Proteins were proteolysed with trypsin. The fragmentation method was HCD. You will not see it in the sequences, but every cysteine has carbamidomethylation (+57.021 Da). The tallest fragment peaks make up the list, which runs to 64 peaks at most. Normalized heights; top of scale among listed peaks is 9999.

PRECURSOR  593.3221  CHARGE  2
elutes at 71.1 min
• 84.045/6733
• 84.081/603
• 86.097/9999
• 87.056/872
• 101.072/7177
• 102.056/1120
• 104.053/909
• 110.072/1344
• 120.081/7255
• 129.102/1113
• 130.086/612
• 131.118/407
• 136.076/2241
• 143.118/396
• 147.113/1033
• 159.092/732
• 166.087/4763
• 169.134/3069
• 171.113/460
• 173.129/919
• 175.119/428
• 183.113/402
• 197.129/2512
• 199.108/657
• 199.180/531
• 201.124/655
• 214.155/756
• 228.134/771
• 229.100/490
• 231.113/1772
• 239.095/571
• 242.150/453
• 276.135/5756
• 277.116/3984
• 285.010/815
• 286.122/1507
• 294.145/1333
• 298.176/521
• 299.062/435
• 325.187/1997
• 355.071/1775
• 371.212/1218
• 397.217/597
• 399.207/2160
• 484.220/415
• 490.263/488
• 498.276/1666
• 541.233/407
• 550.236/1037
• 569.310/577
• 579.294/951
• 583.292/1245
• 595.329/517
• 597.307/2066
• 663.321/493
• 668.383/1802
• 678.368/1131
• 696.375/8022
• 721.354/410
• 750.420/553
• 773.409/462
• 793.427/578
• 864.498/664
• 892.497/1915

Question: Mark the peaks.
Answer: y1 +F (166.087), y2 +Q (294.145), y4 +PV (490.263), b2 +VP (197.129), b3 +T (298.176), b6 +PMG (583.292), b7 +L (696.375), b8 +P (793.427), b9 +V (892.497), y2-H2O (276.135), y2-NH3 (277.116), b7-H2O (678.368), a2 (169.134), a7 (668.383), a9 (864.498), GL-CO internal (143.118), GL internal (171.113), PT internal (199.108), VQ internal (228.134), PM internal (229.100), PMG internal (286.122), PVQ internal (325.187), PMGL internal (399.207), PTPMG internal (484.220), PMGLPV internal (595.329), PTPMGL internal (597.307), Q-NH3 immonium (84.045), L/I immonium (86.097), Q immonium (101.072), M immonium (104.053), F immonium (120.081)

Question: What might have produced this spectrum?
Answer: VPTPMGLPVQF (99%)

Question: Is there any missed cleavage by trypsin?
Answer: No missed sites.

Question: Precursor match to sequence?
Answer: Calc. m/z 593.3205, error +2.8 ppm.